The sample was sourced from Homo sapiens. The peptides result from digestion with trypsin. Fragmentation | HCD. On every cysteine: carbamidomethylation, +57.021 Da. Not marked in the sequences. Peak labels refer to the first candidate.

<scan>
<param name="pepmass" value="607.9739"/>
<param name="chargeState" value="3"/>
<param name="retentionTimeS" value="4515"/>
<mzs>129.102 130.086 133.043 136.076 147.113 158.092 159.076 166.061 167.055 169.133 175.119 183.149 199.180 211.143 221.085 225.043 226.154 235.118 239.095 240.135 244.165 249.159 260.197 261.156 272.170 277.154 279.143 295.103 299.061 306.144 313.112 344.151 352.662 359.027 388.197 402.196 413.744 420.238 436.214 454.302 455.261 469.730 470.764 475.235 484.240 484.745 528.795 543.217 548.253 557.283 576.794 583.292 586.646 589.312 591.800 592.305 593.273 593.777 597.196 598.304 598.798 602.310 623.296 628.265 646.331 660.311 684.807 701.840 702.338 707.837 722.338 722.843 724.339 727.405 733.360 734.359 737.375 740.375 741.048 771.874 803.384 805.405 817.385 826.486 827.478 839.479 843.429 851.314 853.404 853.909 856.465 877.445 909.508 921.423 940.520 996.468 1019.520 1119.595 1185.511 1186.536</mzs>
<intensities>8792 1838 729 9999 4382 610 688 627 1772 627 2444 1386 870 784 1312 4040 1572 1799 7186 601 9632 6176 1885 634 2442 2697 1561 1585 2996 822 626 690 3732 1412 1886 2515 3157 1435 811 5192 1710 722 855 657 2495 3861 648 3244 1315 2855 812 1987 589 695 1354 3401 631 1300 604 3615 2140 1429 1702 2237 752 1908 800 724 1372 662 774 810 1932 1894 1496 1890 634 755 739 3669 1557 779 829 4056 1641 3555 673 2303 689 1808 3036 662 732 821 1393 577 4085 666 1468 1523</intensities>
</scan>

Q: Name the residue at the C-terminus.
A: K = lysine.

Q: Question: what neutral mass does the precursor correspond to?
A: 1820.900 Da, where the mass equals 3 times (m/z − 1.00728).

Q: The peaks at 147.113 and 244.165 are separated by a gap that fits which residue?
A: Observed 97.052, residue mass 97.053, matched to proline (P).

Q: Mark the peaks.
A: 147.113 = y1 +K, 244.165 = y2 +P, 454.302 = y4 +PL, 856.465 = y7 +ECI, 1019.520 = y8 +Y, 701.840 = y11++ +HM(+15.99)V, 557.283 = b4, 279.143 = b4++, 352.662 = b5++ +M(+15.99), 803.384 = b6 +V, 402.196 = b6++, 548.253 = b8++ +YE, 628.265 = b9++ +C, 684.807 = b10++ +I, 129.102 = y1-H2O, 130.086 = y1-NH3, 226.154 = y2-H2O, 240.135 = b2-NH3, 344.151 = b5-NH3++, 133.043 = Imm-C(cam), 136.076 = Imm-Y

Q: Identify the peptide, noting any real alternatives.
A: KQYHM(+15.99)VYECIPLPK
Confidence: 0.99
Alternative assignments: -

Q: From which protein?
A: CWF19-like protein 2 (CWF19L2, Q2TBE0), residues 762 to 775.

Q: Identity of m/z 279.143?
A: What appears at m/z 279.143 is b4++, namely the first 4 residues (KQYH), charge 2+.

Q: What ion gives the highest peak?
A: mz=136.076; ion=Imm-Y; description=the immonium ion of tyrosine

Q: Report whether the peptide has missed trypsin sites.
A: The sequence shows 1: after K1.